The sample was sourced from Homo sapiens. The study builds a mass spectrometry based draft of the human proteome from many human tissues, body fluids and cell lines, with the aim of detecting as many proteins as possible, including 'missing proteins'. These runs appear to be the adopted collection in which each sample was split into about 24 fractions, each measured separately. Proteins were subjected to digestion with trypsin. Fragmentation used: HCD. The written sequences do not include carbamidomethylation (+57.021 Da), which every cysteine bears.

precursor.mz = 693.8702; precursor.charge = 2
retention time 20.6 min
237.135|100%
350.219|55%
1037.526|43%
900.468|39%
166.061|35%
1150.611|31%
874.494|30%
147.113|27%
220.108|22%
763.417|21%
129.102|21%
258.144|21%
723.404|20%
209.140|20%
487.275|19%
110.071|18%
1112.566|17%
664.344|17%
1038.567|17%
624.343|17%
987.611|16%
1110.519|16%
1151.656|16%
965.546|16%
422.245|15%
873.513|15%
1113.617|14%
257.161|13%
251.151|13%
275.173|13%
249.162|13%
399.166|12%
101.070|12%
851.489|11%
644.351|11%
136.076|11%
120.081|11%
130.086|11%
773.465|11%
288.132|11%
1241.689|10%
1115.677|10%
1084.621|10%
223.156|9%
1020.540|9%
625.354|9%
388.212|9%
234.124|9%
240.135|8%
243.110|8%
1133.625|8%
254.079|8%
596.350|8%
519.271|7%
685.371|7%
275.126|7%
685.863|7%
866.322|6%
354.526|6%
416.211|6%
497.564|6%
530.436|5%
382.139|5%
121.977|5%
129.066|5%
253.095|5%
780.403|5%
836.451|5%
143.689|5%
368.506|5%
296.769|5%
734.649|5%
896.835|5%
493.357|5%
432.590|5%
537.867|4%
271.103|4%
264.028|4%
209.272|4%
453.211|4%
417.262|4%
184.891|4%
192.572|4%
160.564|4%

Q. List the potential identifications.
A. {"VHLHHVQNFQK": "high, 99%"}

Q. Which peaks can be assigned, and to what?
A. 237.14 [b2] | 350.22 [b3] | 1037.53 [y8] | 900.47 [y7] | 1150.61 [y9] | 147.11 [y1] | 763.42 [y6] | 129.10 [y1-H2O] | 258.14 [y2-NH3] | 723.40 [b6] | 209.14 [a2] | 487.28 [b4] | 110.07 [immonium H] | 1112.57 [b9] | 664.34 [y5] | 624.34 [b5] | 422.25 [y3] | 257.16 [y2-H2O] | 251.15 [HL internal] | 275.17 [y2] | 101.07 [immonium Q] | 644.35 [y10^2+] | 120.08 [immonium F] | 130.09 [y1-NH3] | 223.16 [HL-CO internal] | 388.21 [HLH internal] | 243.11 [QN internal] | 519.27 [y8^2+] | 685.37 [parent-NH3^2+] | 275.13 [HH internal]

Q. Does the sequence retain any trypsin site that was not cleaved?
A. None present.

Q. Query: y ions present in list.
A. y1, y2, y3, y5, y6, y7, y8, y9 and y10.

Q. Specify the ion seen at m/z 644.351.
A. For m/z 644.351, the assignment is y10^2+: the last 10 residues (HLHHVQNFQK), charge 2+.

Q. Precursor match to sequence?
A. Using the theoretical m/z of 693.8731, one obtains an error of -4.2 ppm.